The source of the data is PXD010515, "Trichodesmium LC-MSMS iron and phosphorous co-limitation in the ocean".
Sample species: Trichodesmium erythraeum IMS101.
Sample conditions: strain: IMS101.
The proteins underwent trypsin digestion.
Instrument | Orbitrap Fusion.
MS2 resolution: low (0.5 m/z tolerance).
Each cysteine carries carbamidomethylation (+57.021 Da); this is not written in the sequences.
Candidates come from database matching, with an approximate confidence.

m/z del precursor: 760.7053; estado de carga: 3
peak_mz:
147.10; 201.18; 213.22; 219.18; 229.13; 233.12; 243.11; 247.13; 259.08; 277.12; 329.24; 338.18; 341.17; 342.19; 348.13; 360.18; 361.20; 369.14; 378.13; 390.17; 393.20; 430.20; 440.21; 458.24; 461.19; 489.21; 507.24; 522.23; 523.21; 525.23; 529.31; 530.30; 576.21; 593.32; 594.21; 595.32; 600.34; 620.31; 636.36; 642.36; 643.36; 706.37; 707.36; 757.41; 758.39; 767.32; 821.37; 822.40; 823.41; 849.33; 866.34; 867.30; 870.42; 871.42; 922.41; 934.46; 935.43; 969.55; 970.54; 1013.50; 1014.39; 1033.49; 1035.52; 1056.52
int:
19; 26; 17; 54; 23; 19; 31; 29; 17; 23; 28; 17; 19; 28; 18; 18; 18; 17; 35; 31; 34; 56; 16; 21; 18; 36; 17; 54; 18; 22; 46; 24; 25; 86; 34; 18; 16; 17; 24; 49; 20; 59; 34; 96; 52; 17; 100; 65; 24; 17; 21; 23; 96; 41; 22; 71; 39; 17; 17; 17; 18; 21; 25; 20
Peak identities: y7 (821.37), y5 (593.32), y8 (934.46), y7+i (822.40), y6 (706.37), y4 (522.23), a2 (219.18), y8+i (935.43), b4 (489.21), y3 (393.20), y6+i (707.36), y5+i (594.21), b2 (247.13), y5-NH3 (576.21), b5 (636.36), b2-H2O or y2-NH3 (229.13), b7 (866.34), y9 (1033.49), y1 (147.10), b3 (361.20), a4 (461.19), y4+i (523.21), b7-NH3 (849.33), b8 (1013.50)
Match: VFNQFTEM(ox)FSVLDLAEM(ox)VK
Confidence in the match: 0.99
Modifications: oxidation on M8 and oxidation on M17
Chemical formula: C103H158N22O32S2
Monoisotopic mass: 2279.0854 Da
Precursor mass error: +3.8 ppm
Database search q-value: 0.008
Source protein: UDP-sulfoquinovose synthase (Tery_0398, Q119G0)
Order not shown by the fragments: V1-F2, T6-E7, F9-S10, M17-V18